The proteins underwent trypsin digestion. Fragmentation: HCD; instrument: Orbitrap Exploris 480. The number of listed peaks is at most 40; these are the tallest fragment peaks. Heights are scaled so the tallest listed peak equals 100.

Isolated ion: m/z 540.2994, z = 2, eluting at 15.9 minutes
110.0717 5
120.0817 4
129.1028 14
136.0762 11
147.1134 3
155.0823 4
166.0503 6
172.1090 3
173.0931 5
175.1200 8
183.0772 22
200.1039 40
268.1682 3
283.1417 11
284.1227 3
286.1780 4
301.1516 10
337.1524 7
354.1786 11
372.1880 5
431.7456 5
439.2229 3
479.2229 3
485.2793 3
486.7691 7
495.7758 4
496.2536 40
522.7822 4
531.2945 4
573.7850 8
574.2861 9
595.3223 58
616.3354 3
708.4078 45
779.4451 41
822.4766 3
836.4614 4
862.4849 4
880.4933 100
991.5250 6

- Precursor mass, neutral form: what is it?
  1078.584 Da, found by subtracting 1.00728 from the m/z and multiplying the difference by 2.

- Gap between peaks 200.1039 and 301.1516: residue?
  The residue mass of threonine (T) is 101.0477, which matches the gap of 101.0477.

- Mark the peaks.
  {"136.0762": "imm(Y)", "155.0823": "TA-H2O internal", "172.1090": "a2", "173.0931": "TA internal", "175.1200": "y1", "183.0772": "b2-NH3", "200.1039": "b2", "268.1682": "TAI-H2O internal", "283.1417": "b3-H2O", "284.1227": "b3-NH3", "286.1780": "TAI internal", "301.1516": "b3", "354.1786": "b4-H2O", "372.1880": "b4", "431.7456": "y8-H2O(2+)", "479.2229": "y4-NH3", "485.2793": "b5", "495.7758": "y9-H2O(2+)", "496.2536": "y4", "531.2945": "precursor-H2O(2+)", "595.3223": "y5", "708.4078": "y6", "779.4451": "y7", "862.4849": "y8-H2O", "880.4933": "y8", "991.5250": "y9-NH3"}

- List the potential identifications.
  AQTAIVGTYR - 99%